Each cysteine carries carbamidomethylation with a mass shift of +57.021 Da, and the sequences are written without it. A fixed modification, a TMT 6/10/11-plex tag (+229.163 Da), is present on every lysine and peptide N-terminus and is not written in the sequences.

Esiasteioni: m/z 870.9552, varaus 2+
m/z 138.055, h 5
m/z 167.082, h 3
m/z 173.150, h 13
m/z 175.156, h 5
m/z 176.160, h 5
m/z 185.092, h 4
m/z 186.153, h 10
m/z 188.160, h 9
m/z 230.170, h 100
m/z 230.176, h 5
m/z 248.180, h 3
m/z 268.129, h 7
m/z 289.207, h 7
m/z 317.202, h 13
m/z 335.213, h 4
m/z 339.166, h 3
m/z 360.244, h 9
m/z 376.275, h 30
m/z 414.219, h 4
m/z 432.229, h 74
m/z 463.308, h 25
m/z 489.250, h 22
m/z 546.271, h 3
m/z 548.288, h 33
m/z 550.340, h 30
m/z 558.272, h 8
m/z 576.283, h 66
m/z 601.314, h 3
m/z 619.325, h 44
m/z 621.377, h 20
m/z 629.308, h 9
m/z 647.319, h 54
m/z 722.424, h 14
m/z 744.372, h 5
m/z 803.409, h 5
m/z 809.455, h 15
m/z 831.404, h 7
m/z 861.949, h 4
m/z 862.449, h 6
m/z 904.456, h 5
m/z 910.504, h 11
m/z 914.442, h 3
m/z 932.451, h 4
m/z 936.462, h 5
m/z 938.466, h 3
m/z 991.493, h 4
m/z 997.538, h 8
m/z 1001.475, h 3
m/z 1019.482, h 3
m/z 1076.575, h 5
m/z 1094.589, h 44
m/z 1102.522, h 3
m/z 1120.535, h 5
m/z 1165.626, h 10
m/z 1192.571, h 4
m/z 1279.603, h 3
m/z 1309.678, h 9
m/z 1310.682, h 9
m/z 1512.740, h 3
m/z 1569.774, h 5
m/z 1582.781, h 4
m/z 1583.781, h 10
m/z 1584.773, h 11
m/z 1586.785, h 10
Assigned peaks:
376.275 → y1
463.308 → y2
550.340 → y3
621.377 → y4
722.424 → y5
809.455 → y6
910.504 → y7
997.538 → y8
1094.589 → y9
1165.626 → y10
1309.678 → y12
317.202 → b1
432.229 → b2
489.250 → b3
576.283 → b4
647.319 → b5
744.372 → b6
831.404 → b7
932.451 → b8
1019.482 → b9
1120.535 → b10
1076.575 → y9-18
414.219 → b2-18
558.272 → b4-18
629.308 → b5-18
914.442 → b8-18
1001.475 → b9-18
1102.522 → b10-18
289.207 → a1
548.288 → a4
619.325 → a5
803.409 → a7
904.456 → a8
991.493 → a9
861.949 → precursor-18^2+
167.082 → int PS-18
185.092 → int PS
230.170 → whole tag
862.449 → precursor-18^2+ 13C
1310.682 → y12 13C
Peptide call: SDGSAPSTSTASSK
Confidence: 99%
PTMs: only the fixed ones
Calculated mass: 1739.8943 Da
Error: +0.9 ppm
Bond coverage: 13 of 13
Residues the ladder does not order: none

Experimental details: Species: Homo sapiens. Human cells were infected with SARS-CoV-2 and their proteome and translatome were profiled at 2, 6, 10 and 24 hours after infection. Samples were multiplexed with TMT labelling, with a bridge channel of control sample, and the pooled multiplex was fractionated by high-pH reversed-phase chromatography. Sample conditions: run type: fraction series; material: cells; fraction: 3. enzyme=trypsin. Spectra from Q Exactive HF, fragmentation method HCD.